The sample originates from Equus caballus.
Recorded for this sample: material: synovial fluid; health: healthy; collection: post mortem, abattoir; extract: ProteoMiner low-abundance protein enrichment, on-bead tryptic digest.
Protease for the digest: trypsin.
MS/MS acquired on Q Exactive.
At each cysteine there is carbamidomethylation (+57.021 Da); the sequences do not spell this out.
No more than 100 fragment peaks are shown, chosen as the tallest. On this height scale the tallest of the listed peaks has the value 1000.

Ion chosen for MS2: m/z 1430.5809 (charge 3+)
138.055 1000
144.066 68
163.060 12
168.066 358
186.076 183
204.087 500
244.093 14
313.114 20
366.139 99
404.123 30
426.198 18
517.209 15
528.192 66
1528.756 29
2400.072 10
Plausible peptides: none found